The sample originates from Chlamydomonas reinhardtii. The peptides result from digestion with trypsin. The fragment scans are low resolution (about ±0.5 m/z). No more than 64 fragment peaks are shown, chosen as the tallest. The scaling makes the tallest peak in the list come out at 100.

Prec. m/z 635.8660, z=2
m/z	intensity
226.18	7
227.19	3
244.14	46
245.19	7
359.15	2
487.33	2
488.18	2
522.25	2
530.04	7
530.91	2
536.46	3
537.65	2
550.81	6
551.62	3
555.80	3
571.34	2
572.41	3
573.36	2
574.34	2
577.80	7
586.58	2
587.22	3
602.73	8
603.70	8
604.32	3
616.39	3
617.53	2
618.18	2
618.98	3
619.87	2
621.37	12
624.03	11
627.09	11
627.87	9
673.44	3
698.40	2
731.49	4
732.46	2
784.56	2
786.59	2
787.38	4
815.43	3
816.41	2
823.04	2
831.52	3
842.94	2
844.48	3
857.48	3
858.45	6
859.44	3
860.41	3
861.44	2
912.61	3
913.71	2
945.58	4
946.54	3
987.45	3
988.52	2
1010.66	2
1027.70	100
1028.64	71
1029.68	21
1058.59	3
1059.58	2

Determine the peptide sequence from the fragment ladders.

The precursor's neutral mass is 1269.717 Da, given m/z 635.8660 and charge 2+.

y series, C-terminal residue first, counted from water plus a proton (19.018):
y2 244.14: +225.12 = a gap consistent with K/Q + P
y3 359.15: +115.01 = D
y4 487.33: +128.18 = K/Q
y5 616.39: +129.06 = E
y6 731.49: +115.10 = D
y7 844.48: +112.99 = L/I
y8 945.58: +101.10 = T
y9 1058.59: +113.01 = L/I
Whole peptide (MH+) minus the last y ion: 212.13 = a gap consistent with D + P, or L/I + V

b-ion ladder, read starting at the N-terminus, from a single proton (1.007):
b 784.56: +783.55 = a stretch of undetermined residues
b 912.61: +128.05 = K/Q
b 1027.70: +115.09 = D
What is left from the last b ion to MH+ less water: 225.01 = a gap consistent with K/Q + P

Sequence with mass gaps: <212.13>LTLDE(K/Q)D<225.12>. L stands for leucine or isoleucine, which have the same mass.

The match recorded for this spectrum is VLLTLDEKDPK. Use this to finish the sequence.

Gap 212.13 -> VL (212.152)
Gap 225.12 -> PK (225.148)
Whole peptide: calculated 1269.718 Da, measured 1269.717.

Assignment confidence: 99%
Labelled peaks: 226.18 y2-H2O+, 244.14 y2+, 359.15 y3+, 487.33 y4+, 616.39 y5+, 627.09 p-H2O++, 731.49 y6+, 732.46 y6+ isotope, 784.56 b7+, 844.48 y7+, 912.61 b8+, 913.71 b8+ isotope, 945.58 y8+, 946.54 y8+ isotope, 1027.70 b9+, 1028.64 b9+ isotope, 1058.59 y9+, 1059.58 y9+ isotope